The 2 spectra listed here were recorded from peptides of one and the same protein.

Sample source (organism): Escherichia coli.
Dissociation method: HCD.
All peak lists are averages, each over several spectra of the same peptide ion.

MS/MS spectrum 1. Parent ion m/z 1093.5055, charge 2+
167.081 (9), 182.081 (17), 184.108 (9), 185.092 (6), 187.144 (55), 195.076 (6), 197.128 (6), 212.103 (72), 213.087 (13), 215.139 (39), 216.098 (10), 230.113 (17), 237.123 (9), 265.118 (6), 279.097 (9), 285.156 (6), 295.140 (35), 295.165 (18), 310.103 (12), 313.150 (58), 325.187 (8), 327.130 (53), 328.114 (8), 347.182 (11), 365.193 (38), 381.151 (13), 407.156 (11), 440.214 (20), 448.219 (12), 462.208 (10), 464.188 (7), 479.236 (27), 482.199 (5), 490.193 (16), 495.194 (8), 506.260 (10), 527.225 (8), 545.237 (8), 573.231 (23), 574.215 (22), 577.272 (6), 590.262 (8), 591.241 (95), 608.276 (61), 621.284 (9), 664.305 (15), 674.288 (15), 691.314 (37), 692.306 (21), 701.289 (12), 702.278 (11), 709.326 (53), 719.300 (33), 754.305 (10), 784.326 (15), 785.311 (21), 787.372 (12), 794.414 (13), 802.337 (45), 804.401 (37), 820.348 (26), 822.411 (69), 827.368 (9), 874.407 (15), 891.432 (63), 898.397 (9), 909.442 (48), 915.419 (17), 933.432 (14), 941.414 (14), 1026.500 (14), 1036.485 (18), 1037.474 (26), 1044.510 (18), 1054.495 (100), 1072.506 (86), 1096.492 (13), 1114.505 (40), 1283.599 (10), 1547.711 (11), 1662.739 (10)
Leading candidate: LNHNETLSYPNTYDQTLY
Match probability: 99%
Marked peaks:
182.081 → y1
295.165 → y2
1114.505 → y9
365.193 → b3
479.236 → b4
608.276 → b5
709.326 → b6
822.411 → b7
909.442 → b8
1072.506 → b9
1283.599 → b11
1547.711 → b13
1662.739 → b14
506.260 → y4-H2O
621.284 → y5-H2O
1096.492 → y9-H2O
347.182 → b3-H2O
462.208 → b4-NH3
590.262 → b5-H2O
691.314 → b6-H2O
692.306 → b6-NH3
804.401 → b7-H2O
891.432 → b8-H2O
1054.495 → b9-H2O
794.414 → a7
1044.510 → a9
184.108 → int. PN-CO
187.144 → int. TL-CO
197.128 → int. TL-H2O
212.103 → int. PN
215.139 → int. TL
216.098 → int. NT
230.113 → int. QT
237.123 → int. TY-CO
265.118 → int. TY
279.097 → int. YD
295.140 → int. PNT-H2O
313.150 → int. PNT
381.151 → int. HNE
407.156 → int. YDQ
482.199 → int. HNET
495.194 → int. NHNE
591.241 → int. PNTYD
719.300 → int. PNTYDQ

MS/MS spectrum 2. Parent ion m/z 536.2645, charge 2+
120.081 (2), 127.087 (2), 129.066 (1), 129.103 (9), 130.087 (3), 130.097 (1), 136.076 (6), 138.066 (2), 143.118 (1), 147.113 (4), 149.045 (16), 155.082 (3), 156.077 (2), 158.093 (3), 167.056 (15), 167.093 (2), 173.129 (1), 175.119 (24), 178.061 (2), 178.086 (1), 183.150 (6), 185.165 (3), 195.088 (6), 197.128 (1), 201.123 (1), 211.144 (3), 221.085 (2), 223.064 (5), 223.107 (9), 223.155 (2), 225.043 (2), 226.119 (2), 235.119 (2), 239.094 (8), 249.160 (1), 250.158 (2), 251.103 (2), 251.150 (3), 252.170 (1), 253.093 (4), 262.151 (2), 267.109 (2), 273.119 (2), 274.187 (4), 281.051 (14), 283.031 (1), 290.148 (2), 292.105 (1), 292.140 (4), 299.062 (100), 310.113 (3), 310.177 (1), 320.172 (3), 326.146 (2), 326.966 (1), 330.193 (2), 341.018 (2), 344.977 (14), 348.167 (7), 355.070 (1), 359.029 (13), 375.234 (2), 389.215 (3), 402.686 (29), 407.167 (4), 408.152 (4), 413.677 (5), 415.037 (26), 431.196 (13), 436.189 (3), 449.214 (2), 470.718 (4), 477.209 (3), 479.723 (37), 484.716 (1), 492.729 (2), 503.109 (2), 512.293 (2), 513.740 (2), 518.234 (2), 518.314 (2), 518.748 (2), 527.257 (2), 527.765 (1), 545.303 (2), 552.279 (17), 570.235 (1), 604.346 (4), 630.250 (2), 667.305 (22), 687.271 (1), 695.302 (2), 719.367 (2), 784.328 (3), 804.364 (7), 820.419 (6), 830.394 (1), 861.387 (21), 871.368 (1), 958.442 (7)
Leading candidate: LPGHDYVDR
Match probability: 99%
Marked peaks:
175.119 → y1
290.148 → y2
389.215 → y3
552.279 → y4
667.305 → y5
804.364 → y6
402.686 → y6²⁺
861.387 → y7
431.196 → y7²⁺
958.442 → y8
479.723 → y8²⁺
211.144 → b2
449.214 → b8²⁺
158.093 → y1-NH3
273.119 → y2-NH3
470.718 → y8-H2O²⁺
250.158 → b3-H2O
183.150 → a2
527.257 → p-H2O²⁺
292.140 → int. PGH
310.113 → int. GHD
407.167 → int. PGHD
570.235 → int. PGHDY
136.076 → imm Y
527.765 → p-H2O²⁺ isotope

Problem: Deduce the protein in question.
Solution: Fructose-bisphosphate aldolase class 1 (fbaB, P0A991).

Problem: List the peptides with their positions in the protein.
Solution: LPGHDYVDR (30-38), LNHNETLSYPNTYDQTLY (133-150).

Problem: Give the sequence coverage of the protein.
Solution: Coverage 8% (27/350 residues).